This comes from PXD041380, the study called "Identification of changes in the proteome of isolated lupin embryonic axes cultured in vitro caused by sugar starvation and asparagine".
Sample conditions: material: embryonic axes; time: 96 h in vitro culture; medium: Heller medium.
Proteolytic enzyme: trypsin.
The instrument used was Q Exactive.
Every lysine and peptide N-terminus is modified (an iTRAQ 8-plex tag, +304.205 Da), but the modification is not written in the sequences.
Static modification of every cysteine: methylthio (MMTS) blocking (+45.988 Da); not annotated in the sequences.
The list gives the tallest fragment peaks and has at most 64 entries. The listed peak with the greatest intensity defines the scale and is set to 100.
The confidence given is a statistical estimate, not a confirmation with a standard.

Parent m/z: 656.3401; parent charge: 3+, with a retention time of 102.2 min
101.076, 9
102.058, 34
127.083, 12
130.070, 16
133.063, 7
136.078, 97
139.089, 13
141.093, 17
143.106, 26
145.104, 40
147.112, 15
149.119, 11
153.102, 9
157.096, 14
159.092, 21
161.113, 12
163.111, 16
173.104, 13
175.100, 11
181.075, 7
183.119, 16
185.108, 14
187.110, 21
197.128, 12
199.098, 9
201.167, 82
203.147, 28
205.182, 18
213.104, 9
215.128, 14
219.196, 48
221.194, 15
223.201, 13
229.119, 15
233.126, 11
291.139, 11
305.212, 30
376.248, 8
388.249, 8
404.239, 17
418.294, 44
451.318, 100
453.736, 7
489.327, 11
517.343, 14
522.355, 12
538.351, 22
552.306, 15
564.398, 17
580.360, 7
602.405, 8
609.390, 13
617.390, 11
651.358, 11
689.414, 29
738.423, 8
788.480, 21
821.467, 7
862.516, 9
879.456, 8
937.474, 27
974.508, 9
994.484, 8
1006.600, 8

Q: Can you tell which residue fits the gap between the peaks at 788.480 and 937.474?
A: The peaks are 148.994 apart, matching cysteine (C) with methylthio (MMTS) blocking with residue mass 148.997.

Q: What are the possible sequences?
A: LVGDVCYEEASK, 0.99

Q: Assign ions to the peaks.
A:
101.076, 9 n/a
102.058, 34 n/a
127.083, 12 n/a
130.070, 16 n/a
133.063, 7 n/a
136.078, 97 imm(Y)
139.089, 13 n/a
141.093, 17 n/a
143.106, 26 n/a
145.104, 40 n/a
147.112, 15 n/a
149.119, 11 n/a
153.102, 9 n/a
157.096, 14 n/a
159.092, 21 n/a
161.113, 12 n/a
163.111, 16 n/a
173.104, 13 n/a
175.100, 11 n/a
181.075, 7 n/a
183.119, 16 n/a
185.108, 14 n/a
187.110, 21 n/a
197.128, 12 n/a
199.098, 9 n/a
201.167, 82 n/a
203.147, 28 n/a
205.182, 18 n/a
213.104, 9 n/a
215.128, 14 n/a
219.196, 48 n/a
221.194, 15 n/a
223.201, 13 n/a
229.119, 15 n/a
233.126, 11 n/a
291.139, 11 n/a
305.212, 30 tag ion
376.248, 8 n/a
388.249, 8 n/a
404.239, 17 n/a
418.294, 44 b1
451.318, 100 y1
453.736, 7 n/a
489.327, 11 n/a
517.343, 14 n/a
522.355, 12 n/a
538.351, 22 y2
552.306, 15 n/a
564.398, 17 n/a
580.360, 7 n/a
602.405, 8 n/a
609.390, 13 y3
617.390, 11 n/a
651.358, 11 n/a
689.414, 29 b4
738.423, 8 y4
788.480, 21 b5
821.467, 7 n/a
862.516, 9 n/a
879.456, 8 n/a
937.474, 27 b6
974.508, 9 n/a
994.484, 8 n/a
1006.600, 8 n/a

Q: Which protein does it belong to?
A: Putative methylenetetrahydrofolate dehydrogenase (NADP(+)), Methenyltetrahydrofolate cyclohydrolase (Lalb_Chr04g0256731, A0A6A4QPV7, Lupinus albus), residues 318 to 329 (other genes whose proteins hold it: 1).

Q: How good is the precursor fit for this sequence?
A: The calculated value is m/z 656.3406, and the resulting error is -0.8 ppm.

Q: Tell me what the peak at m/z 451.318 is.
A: The annotation at m/z 451.318 is y1, which stands for the last residue (K), charge 1+.

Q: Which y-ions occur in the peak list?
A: y1, y2, y3 and y4.